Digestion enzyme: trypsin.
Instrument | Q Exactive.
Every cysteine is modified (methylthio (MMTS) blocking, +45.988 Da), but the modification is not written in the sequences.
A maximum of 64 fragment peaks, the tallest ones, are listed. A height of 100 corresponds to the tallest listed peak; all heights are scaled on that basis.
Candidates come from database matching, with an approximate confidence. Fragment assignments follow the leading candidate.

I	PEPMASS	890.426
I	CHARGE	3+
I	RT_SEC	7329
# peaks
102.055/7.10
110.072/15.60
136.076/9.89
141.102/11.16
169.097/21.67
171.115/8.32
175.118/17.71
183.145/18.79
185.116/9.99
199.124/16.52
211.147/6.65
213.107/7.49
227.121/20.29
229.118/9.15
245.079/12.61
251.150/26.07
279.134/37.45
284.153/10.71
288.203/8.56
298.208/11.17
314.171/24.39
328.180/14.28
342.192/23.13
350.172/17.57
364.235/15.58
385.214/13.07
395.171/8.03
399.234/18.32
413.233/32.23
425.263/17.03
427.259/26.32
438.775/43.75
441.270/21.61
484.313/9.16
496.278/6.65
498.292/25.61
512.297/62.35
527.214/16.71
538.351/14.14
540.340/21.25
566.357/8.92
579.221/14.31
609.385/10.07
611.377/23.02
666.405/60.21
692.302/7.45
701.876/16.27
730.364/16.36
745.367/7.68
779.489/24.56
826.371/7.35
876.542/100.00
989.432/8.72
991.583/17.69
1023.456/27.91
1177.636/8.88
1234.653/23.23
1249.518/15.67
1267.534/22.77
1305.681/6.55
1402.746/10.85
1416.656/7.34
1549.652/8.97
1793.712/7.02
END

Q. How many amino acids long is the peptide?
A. Length: 24 residues.

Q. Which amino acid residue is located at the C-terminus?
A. The residue is arginine (R).

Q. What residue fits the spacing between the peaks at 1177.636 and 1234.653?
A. Subtraction gives 57.017, which matches the residue mass of glycine (G) (57.021).

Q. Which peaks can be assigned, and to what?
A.
- 175.118: y1+ +R
- 288.203: y2+ +L
- 425.263: y3+ +H
- 538.351: y4+ +I
- 609.385: y5+ +A
- 666.405: y6+ +G
- 779.489: y7+ +L
- 876.542: y8+ +P
- 438.775: y8++
- 991.583: y9+ +D
- 496.278: y9++
- 1177.636: y11+ +GE
- 1234.653: y12+ +G
- 1305.681: y13+ +A
- 1402.746: y14+ +P
- 701.876: y14++
- 245.079: b2+ +ED
- 826.371: b7+
- 989.432: b8+ +Y
- 1267.534: b10+ +YD
- 1549.652: b14+
- 1793.712: b16+ +ED
- 1249.518: b10-H2O+
- 102.055: a1+
- 141.102: PA-CO internal
- 169.097: PA internal
- 171.115: LG internal
- 251.150: LH internal
- 364.235: IHL internal
- 579.221: HYYD internal
- 745.367: PAYLHY internal
- 110.072: imm. H
- 136.076: imm. Y

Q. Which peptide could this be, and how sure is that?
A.
- EDPAYLHYYDPAGGEDPLGAIHLR, 0.99

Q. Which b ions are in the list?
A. b2, b7, b8, b10, b14 and b16.